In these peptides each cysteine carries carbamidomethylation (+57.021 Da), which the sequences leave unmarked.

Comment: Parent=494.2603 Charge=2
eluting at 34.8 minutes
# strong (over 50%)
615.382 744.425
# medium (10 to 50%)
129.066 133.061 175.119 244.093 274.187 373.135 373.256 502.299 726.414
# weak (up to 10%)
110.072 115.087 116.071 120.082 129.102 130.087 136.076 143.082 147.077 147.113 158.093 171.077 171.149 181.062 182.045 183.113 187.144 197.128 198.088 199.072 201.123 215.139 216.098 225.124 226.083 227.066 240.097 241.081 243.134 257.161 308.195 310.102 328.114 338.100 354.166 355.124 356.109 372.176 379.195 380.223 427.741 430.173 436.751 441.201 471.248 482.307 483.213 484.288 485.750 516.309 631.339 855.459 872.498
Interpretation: N[Deamidated]QELEVVR
Probability correct: 0.90
Alternatives: NQ[Deamidated]ELEVVR (prob. 0.10)
Too few site-determining ions to place the modification firmly.
Mods: deamidation on N1
Molecular formula: C41H70N12O16
Calculated monoisotopic mass: 986.5033 Da
Precursor mass error: +2.8 ppm
Share of listed intensity explained: 73%
Bonds covered: 7 of 7
Protein match: Dynactin subunit 1 (DCTN1, Q14203)
Residues: 399-406
Taxon: Homo sapiens
Neutral mass: 986.506 Da
Assignments (top candidate): 175.119 [y1]; 274.187 [y2]; 373.256 [y3]; 502.299 [y4]; 615.382 [y5]; 308.195 [y5++]; 744.425 [y6]; 436.751 [y7++]; 244.093 [b2]; 373.135 [b3]; 158.093 [y1-NH3]; 257.161 [y2-NH3]; 484.288 [y4-H2O]; 726.414 [y6-H2O]; 855.459 [y7-NH3]; 427.741 [y7-H2O++]; 226.083 [b2-H2O]; 227.066 [b2-NH3]; 355.124 [b3-H2O]; 356.109 [b3-NH3]; 216.098 [a2]; 485.750 [prec-NH3++]; 215.139 [internal EL-CO]; 225.124 [internal EL-H2O]; 243.134 [internal EL]; 354.166 [internal ELE-H2O]; 372.176 [internal ELE]; 471.248 [internal ELEV]

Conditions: Source organism: Homo sapiens. Digestion: trypsin. Fragmentation by HCD.